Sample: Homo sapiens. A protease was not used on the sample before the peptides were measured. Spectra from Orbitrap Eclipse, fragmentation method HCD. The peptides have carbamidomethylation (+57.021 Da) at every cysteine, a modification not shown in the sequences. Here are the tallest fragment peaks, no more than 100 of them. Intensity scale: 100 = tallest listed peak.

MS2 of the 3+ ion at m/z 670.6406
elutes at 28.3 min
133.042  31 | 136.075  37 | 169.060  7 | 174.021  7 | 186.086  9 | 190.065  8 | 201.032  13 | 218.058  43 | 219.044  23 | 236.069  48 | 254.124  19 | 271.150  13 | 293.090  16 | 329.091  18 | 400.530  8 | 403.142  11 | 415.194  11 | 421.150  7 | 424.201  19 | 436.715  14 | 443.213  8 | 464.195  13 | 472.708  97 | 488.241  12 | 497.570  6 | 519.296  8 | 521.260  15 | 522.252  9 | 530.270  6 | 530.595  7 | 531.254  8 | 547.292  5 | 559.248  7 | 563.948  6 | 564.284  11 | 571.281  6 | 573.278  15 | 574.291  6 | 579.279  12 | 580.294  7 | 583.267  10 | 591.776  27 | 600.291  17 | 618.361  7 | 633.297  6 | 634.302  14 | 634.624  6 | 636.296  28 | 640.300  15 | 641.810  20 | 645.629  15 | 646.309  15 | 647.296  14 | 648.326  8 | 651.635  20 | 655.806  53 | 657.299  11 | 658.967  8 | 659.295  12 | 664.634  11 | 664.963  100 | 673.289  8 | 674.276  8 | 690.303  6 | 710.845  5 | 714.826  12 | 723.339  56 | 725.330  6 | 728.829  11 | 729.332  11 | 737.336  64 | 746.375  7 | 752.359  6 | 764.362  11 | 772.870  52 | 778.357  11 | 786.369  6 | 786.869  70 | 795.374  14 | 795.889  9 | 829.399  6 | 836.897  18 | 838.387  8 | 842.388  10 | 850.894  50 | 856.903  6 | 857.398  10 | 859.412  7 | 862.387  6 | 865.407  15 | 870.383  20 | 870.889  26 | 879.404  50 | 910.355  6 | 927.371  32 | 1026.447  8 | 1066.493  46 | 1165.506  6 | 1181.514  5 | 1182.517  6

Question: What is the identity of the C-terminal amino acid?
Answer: It is glycine (G).

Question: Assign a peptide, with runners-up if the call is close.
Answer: NRCQNRDVRQYVQGCG (firm, 99%)

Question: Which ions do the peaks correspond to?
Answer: 133.042 (immonium C(cam)); 136.075 (immonium Y); 186.086 (QG internal); 218.058 (y2-H2O); 236.069 (y2); 254.124 (b2-NH3); 271.150 (b2); 293.090 (y3); 415.194 (b6 2+); 421.150 (y4); 464.195 (b7-NH3 2+); 472.708 (b7 2+); 522.252 (b8 2+); 547.292 (VRQY internal); 559.248 (b4); 591.776 (b9-NH3 2+); 600.291 (b9 2+); 655.806 (b10-NH3 2+); 664.634 (parent-H2O 3+); 664.963 (parent-NH3 3+); 673.289 (b5); 737.336 (b11-NH3 2+); 786.369 (b12-H2O 2+); 786.869 (b12-NH3 2+); 795.374 (b12 2+); 829.399 (b6); 850.894 (b13-NH3 2+); 859.412 (b13 2+); 870.383 (y14 2+); 870.889 (y14 2+ isotope); 879.404 (b14-NH3 2+); 927.371 (b7-NH3); 1026.447 (b8-NH3); 1066.493 (y9); 1181.514 (y10); 1182.517 (y10 isotope)

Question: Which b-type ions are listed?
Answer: b2, b4, b5, b6, b7, b8, b9, b12 and b13.

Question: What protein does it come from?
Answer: Lysozyme C (LYZ, P61626), residues 132 to 147.